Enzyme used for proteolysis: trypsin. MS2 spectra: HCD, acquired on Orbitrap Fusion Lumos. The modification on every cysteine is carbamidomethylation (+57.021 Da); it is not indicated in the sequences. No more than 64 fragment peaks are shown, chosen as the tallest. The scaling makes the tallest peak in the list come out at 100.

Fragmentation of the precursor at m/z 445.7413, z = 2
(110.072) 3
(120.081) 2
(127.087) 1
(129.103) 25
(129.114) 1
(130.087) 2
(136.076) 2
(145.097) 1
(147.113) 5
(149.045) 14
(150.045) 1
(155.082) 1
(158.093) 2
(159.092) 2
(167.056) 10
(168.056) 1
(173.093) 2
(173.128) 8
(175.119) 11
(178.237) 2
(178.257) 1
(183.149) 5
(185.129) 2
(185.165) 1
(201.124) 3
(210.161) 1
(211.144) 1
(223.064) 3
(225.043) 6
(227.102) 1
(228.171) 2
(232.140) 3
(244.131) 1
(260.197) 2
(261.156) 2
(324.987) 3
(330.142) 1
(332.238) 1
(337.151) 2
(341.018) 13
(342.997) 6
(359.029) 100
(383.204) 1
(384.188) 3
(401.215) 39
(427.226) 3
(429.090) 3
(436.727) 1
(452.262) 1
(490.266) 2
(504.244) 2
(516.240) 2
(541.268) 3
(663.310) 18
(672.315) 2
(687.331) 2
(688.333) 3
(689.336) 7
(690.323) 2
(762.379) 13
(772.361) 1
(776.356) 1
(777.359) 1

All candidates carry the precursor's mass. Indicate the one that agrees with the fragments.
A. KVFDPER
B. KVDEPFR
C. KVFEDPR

It's A: KVFDPER.

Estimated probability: 0.99
Fragment assignments: {"y3": 401.215, "y5": 663.310, "y6": 762.379, "y1": 175.119, "y3-NH3": 384.188, "imm. F": 120.081, "b4": 490.266, "y4": 516.240, "y1-NH3": 158.093, "b2": 228.171, "b2-H2O": 210.161, "y3-H2O": 383.204, "b2-NH3": 211.144, "imm. R": 129.114}